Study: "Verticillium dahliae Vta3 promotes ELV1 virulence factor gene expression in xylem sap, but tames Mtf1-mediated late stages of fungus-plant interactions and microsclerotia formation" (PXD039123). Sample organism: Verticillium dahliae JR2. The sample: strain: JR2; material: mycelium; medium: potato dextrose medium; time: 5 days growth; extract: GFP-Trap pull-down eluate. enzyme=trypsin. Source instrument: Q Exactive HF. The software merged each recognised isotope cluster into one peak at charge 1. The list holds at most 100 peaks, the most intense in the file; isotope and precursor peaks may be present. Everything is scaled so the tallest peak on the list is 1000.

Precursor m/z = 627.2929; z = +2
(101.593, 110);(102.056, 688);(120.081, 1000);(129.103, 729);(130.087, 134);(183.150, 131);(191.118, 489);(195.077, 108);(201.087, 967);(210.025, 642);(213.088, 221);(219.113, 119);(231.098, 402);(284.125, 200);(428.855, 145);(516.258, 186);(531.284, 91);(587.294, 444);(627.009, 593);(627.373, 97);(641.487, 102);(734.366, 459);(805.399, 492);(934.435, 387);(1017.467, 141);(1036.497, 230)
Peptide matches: {"RFPDAFAETEA": "high, 99%"}
PTMs: none; Molecular formula: C56H80N14O19; Calculated monoisotopic mass: 1252.5724 Da; Mass error: -0.9 ppm; Source protein: Uncharacterized protein (BJF96_g7221, A0A2J8BXG0); Location: 212-222
Identified fragments:
Imm-E	102.056
Imm-F	120.081
internal-AF-CO	191.118
y_2-H2O	201.087
internal-PD	213.088
internal-AF	219.113
internal-ET	231.098
internal-PDA	284.125
b_4	516.258
b_5	587.294
b_6	734.366
b_7	805.399
b_8	934.435